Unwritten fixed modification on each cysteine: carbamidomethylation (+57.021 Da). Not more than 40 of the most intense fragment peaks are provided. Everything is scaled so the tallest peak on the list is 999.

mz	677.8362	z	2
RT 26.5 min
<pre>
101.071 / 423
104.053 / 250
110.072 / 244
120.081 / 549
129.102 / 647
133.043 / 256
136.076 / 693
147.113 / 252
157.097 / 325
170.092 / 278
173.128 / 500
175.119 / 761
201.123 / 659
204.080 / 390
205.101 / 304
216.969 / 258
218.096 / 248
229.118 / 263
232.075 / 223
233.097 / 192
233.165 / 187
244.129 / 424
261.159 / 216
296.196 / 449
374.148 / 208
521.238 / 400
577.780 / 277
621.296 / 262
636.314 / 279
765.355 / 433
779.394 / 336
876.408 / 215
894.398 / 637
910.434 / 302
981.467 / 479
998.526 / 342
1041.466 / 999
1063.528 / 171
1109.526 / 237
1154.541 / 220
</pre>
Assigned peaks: 147.113 -> y1 +K, 636.314 -> y6, 765.355 -> y7 +E, 894.398 -> y8 +E, 1041.466 -> y9 +F, 521.238 -> y9²⁺, 1154.541 -> y10 +I, 577.780 -> y10²⁺, 621.296 -> y11²⁺ +S, 201.123 -> b2 +LS, 129.102 -> y1-H2O, 296.196 -> b3-H2O, 173.128 -> a2, 233.165 -> internal-IF-CO, 261.159 -> internal-IF, 120.081 -> imm F, 133.043 -> imm C(cam)
Call: LSIFEECGGSKK
Confidence in the match: 0.99
Chemical formula: C58H95N15O20S
Mass error: -1.5 ppm
Matched intensity: 49%
Bond coverage: 7 of 11
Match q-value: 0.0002
Protein match: Alpha-1,4 glucan phosphorylase (QR46_4370, A0A132NNJ3)
Protein positions: 478-489
Species: Giardia duodenalis
Neutral mass: 1353.658 Da
Order not shown by the fragments: C7-K11
Probable co-eluting peptide: NMQAMSELSTSR, charge 2, m/z 677.81; its peaks: 175.119 -> y1, 374.148 -> b3, 779.394 -> y7, 910.434 -> y8, 981.467 -> y9, 1109.526 -> y10

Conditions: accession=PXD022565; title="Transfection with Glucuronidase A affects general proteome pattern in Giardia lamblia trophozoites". The analysed material came from Giardia duodenalis assemblage B. The study tests how stable transfection with a plasmid expressing a foreign gene (E. coli glucuronidase A, GusA, with a puromycin resistance marker) changes the whole proteome of Giardia lamblia WBC6 trophozoites. Untransfected and GusA-transfected trophozoites were compared by label-free shotgun proteomics with three biological replicates each and three repeat injections. Sample details: strain: WBC6; material: trophozoites; genotype: wild type (untransfected); medium: modified TYI-S-33. Proteins were proteolysed with trypsin. MS/MS on Q Exactive HF, fragmentation by HCD.